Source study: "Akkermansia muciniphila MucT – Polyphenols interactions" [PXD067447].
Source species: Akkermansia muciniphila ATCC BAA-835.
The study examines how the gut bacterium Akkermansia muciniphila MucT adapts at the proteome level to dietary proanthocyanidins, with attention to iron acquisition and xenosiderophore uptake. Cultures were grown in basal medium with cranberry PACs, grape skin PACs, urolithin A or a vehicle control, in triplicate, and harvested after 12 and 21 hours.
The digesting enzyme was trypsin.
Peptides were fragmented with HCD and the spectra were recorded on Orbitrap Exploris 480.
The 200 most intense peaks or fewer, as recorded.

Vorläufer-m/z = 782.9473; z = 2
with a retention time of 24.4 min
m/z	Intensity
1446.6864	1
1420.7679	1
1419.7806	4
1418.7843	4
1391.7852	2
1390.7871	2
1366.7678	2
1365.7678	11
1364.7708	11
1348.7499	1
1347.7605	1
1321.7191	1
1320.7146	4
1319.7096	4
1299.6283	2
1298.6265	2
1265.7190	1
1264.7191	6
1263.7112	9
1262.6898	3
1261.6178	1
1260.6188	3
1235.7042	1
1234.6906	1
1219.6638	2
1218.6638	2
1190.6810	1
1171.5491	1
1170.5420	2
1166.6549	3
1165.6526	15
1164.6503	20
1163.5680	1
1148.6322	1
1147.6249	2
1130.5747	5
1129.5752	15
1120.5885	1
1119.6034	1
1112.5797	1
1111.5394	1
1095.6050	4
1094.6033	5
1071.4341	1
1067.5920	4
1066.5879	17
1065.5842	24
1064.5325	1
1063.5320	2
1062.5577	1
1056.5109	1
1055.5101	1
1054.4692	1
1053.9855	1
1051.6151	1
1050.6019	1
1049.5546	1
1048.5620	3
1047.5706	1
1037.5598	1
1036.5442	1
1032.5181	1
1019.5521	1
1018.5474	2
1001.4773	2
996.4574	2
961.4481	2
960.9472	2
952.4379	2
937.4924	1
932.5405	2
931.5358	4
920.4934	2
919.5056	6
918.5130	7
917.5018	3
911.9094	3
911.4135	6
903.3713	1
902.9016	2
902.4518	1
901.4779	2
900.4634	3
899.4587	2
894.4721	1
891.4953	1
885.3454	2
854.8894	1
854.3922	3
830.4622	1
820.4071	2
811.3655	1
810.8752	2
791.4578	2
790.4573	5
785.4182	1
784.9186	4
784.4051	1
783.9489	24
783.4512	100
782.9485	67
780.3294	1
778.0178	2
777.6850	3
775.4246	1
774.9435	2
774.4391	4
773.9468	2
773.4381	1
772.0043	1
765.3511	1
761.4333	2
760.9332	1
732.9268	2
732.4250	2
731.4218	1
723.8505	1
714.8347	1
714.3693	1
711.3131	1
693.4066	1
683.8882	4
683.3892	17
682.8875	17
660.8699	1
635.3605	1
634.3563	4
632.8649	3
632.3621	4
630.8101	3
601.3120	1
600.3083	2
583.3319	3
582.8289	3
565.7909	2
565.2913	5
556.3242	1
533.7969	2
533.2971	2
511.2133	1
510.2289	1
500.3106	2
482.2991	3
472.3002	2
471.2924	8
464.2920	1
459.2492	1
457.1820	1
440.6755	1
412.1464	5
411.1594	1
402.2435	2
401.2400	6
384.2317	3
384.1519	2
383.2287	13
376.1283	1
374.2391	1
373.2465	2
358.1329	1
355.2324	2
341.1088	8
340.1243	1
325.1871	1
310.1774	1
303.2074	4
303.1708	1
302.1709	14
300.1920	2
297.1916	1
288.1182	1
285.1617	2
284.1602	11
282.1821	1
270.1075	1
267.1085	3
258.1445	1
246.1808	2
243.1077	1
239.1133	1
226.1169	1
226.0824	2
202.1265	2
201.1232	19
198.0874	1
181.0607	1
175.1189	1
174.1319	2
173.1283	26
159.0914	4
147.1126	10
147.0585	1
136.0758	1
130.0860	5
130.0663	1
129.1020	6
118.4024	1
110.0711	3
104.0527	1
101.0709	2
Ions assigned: 147.11 y(1)+ +K | 246.18 y(2)+ +V | 374.24 y(4)+ +AG | 471.29 y(5)+ +P | 634.36 y(6)+ +Y | 790.46 y(7)+ +R | 918.51 y(8)+ +Q | 1065.58 y(9)+ +F | 533.30 y(9)++ | 1164.65 y(10)+ +V | 582.83 y(10)++ | 1263.71 y(11)+ +V | 632.36 y(11)++ | 1364.77 y(12)+ +T | 682.89 y(12)++ | 732.43 y(13)++ +V | 201.12 b(2)+ +TV | 302.17 b(3)+ +T | 401.24 b(4)+ +V | 500.31 b(5)+ +V | 931.54 b(8)+ +FQR | 1094.60 b(9)+ +Y | 1262.69 b(11)+ +PA | 1319.71 b(12)+ +G | 1418.78 b(13)+ +V | 129.10 y(1)-H2O+ | 130.09 y(1)-NH3+ | 773.44 y(7)-NH3+ | 1048.56 y(9)-NH3+ | 1147.62 y(10)-NH3+ | 284.16 b(3)-H2O+ | 383.23 b(4)-H2O+ | 482.30 b(5)-H2O+ | 173.13 a(2)+ | 373.25 a(4)+ | 1234.69 a(11)+ | 1390.79 a(13)+ | 773.95 precursor-H2O++ | 774.44 precursor-NH3++ | 782.95 precursor++ | 226.12 internal-PAG | 282.18 internal-VTV-H2O | 300.19 internal-VTV | 325.19 internal-PAGV | 101.07 Q immonium | 136.08 Y immonium | 174.13 a(2)+ isotope | 202.13 b(2)+ isotope | 285.16 b(3)-H2O+ isotope | 384.23 b(4)-H2O+ isotope | 402.24 b(4)+ isotope | 472.30 y(5)+ isotope | 533.80 y(9)++ isotope | 583.33 y(10)++ isotope | 632.86 y(11)++ isotope | 635.36 y(6)+ isotope | 683.39 y(12)++ isotope | 683.89 y(12)++ 2nd isotope | 732.93 y(13)++ isotope | 774.94 precursor-NH3++ isotope | 783.45 precursor++ isotope | 783.95 precursor++ 2nd isotope | 791.46 y(7)+ isotope | 932.54 b(8)+ isotope | 1066.59 y(9)+ isotope | 1067.59 y(9)+ 2nd isotope | 1095.61 b(9)+ isotope | 1148.63 y(10)-NH3+ isotope | 1165.65 y(10)+ isotope | 1166.65 y(10)+ 2nd isotope | 1235.70 a(11)+ isotope | 1264.72 y(11)+ isotope | 1265.72 y(11)+ 2nd isotope | 1320.71 b(12)+ isotope | 1321.72 b(12)+ 2nd isotope | 1365.77 y(12)+ isotope | 1366.77 y(12)+ 2nd isotope | 1391.79 a(13)+ isotope | 1419.78 b(13)+ isotope
Best hit: TVTVVFQRYPAGVK
Confidence in the match: 0.99
Other possibilities: none
Chemical formula: C73H117N19O19; Monoisotopic mass: 1563.8773 Da; Precursor error: +1.7 ppm; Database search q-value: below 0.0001; Species: Akkermansia muciniphila; Order not fixed by the main ion series: none
Probably co-isolated: ASEITYGELPEAQR (2+, m/z 782.39): 175.12 y(1)+ | 288.12 b(3)+ | 600.31 y(5)+ | 899.46 y(8)+ | 1163.57 y(10)+